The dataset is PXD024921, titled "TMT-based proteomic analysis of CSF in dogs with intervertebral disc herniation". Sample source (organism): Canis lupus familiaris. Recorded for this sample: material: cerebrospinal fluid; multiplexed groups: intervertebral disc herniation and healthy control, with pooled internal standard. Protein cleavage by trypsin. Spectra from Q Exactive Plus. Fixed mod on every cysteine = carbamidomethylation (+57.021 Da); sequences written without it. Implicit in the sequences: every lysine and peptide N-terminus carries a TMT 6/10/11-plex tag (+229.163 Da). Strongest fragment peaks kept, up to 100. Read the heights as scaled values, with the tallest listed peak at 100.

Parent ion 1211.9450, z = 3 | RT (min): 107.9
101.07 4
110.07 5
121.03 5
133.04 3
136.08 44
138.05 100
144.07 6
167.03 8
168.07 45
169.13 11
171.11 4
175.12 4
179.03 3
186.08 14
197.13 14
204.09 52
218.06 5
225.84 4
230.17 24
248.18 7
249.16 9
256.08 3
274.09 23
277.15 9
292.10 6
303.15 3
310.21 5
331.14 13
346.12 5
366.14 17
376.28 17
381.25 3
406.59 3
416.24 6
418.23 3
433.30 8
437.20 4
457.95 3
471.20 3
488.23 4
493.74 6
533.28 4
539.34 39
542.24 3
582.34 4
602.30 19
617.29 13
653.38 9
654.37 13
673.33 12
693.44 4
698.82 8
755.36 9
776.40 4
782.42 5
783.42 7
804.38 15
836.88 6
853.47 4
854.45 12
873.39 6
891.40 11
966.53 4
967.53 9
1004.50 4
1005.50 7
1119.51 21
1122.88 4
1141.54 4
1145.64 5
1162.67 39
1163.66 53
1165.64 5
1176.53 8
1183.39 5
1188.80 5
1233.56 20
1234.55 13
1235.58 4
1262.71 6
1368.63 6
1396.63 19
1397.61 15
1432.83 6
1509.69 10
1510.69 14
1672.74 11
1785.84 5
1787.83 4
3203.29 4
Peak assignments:
1163.66  y8
136.08  imm Y
539.34  y2
230.17  intact tag
1119.51  b9
1233.56  b11
602.30  b4
1396.63  b12
376.28  y1
804.38  b6
1510.69  b13 M+1
331.14  CGL internal
654.37  y3
673.33  b5
854.45  y5
891.40  b7
1672.74  b14
1509.69  b13
967.53  y6
1176.53  b10
783.42  y4
1368.63  a12
1262.71  y9
1432.83  y11
416.24  b2
873.39  b7-H2O
346.12  GQC internal
310.21  LVP internal
1145.64  y8-H2O
1785.84  b15
1004.50  b8
582.34  y8 2+
101.07  imm Q
381.25  PVLA internal
133.04  imm C(cam)
Peptide call: GEADAMSLDGGYIYIAGQCGLVPVLAEN[Deamidated]YK
P(correct): 0.99
Alternatives: none found
Modified residues: deamidation on N28 | Elemental formula: C156[13C]8H255N35[15N]2O51S2 | Monoisotopic mass: 3632.8148 Da | Precursor error: -0.5 ppm | Share of listed intensity explained: 45% | Cleavages seen: 22 of 29 | Precursor neutral mass: 3632.813 Da | Order not fixed by the main ion series: G1-E2, A3-D4, A16-C19, G20-L21, P23-V24